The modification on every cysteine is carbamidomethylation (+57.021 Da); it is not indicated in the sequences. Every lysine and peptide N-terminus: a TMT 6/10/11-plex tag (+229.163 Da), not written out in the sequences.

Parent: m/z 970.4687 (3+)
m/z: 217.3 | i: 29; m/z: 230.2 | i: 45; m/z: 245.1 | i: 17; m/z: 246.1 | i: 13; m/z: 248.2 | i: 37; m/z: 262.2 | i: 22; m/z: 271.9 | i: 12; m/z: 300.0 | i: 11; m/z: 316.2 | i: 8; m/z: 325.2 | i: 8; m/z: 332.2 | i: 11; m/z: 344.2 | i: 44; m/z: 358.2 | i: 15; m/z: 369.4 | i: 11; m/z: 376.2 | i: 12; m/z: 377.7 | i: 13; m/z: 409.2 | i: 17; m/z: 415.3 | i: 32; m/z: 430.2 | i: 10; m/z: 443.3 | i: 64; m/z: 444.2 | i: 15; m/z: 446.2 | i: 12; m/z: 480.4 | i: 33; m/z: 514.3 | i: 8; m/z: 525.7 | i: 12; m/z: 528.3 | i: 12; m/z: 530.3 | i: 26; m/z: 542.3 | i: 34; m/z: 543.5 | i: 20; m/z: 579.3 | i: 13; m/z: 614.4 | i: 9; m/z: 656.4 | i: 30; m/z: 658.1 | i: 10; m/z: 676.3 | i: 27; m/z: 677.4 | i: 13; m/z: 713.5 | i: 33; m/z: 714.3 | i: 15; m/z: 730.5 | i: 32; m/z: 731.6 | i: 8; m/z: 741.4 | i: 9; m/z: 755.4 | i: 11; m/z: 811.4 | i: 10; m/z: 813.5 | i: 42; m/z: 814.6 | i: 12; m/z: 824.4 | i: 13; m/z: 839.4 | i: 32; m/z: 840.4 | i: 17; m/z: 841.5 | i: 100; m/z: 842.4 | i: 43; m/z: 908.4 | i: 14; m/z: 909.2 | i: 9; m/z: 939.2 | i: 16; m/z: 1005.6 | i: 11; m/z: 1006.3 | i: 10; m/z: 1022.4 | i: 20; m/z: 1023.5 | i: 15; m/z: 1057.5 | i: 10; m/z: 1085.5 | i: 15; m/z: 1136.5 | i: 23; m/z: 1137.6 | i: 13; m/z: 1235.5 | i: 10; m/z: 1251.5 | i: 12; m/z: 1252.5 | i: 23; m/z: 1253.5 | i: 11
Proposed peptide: NVVNGQPFSNWWDNNSNQVAFSR
Confidence: secure
Alternative assignments: none
Monoisotopic mass: 2908.3844 Da; Precursor error: -0.0 ppm; Share of listed intensity explained: 54%; Bonds covered: 15 of 22; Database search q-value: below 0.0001; Precursor neutral mass: 2908.384 Da; Order taken from the database: P7-F8, S9-W12, S16-Q18, S22-R23
Fragment ions: 841.5: b6, 443.3: b2, 344.2: b1, 842.4: b6 iso1, 813.5: a6, 542.3: b3, 713.5: b5, 480.4: y4, 415.3: a2, 656.4: b4, 1136.5: y10, 262.2: y2, 1022.4: y9, 245.1: y2-NH3, 409.2: y3, 714.3: b5 iso1, 1023.5: y9 iso1, 444.2: b2 iso1, 1085.5: b8, 908.4: y8, 1137.6: y10 iso1, 824.4: b6-NH3, 579.3: y5, 1251.5: y11, 514.3: a3, 316.2: a1

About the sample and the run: organism=Mus musculus. Mice were treated with chemotherapy (doxorubicin, cyclophosphamide and paclitaxel) to relate intestinal inflammation, gut microbiome changes and cognitive changes. Proteins were quantified in one TMT multiplex combining treated and control samples, split into basic-pH super-fractions. Enzyme: trypsin. Acquired on Orbitrap Eclipse. Fragment masses are of low resolution, good to about 0.5 m/z.